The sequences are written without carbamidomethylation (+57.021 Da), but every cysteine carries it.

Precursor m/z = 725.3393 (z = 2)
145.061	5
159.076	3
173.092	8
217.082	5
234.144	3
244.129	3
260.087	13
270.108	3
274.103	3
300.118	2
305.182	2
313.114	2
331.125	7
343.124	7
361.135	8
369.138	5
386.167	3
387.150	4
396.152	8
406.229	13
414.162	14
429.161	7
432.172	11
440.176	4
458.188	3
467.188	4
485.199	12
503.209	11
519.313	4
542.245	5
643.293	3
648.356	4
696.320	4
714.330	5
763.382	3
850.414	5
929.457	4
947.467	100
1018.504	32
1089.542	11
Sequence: SGDTAAPSDEITASK
Probability correct: 99%
Mods: none; Calculated monoisotopic mass: 1448.6631 Da; Precursor error: +0.7 ppm; Backbone bonds with an ion: 12 of 14; Order taken from the database: S1-G2, S14-K15
Ion assignments: 145.06 = b2 | 159.08 = int AS | 173.09 = int TA | 217.08 = int DT | 234.14 = y2 | 244.13 = int TAA | 260.09 = b3 | 274.10 = int GDT | 300.12 = int PSD | 305.18 = y3 | 343.12 = b4-H2O | 361.14 = b4 | 406.23 = y4 | 414.16 = b5-H2O | 429.16 = int PSDE | 432.17 = b5 | 485.20 = b6-H2O | 503.21 = b6 | 519.31 = y5 | 542.25 = int PSDEI | 643.29 = int PSDEIT | 648.36 = y6 | 763.38 = y7 | 850.41 = y8 | 929.46 = y9-H2O | 947.47 = y9 | 1018.50 = y10 | 1089.54 = y11

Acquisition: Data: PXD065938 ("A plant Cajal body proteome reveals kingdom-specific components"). Taxonomy: Nicotiana benthamiana. The study isolates plant Cajal bodies from Nicotiana benthamiana leaves by fluorescence-activated nuclei and particle sorting of coilin-GFP-labelled particles and profiles them by label-free proteomics against nuclear input and negative-control samples. TurboID proximity labelling with Cajal body proteins as baits, against free TurboID, complements the isolated proteome. The deposited runs are search-engine peak list partitions, each pooling spectra from all samples of one experiment. Protease used: trypsin. Peaks come from MaxQuant's processed lists, in which most multiply charged fragments are given as 1+.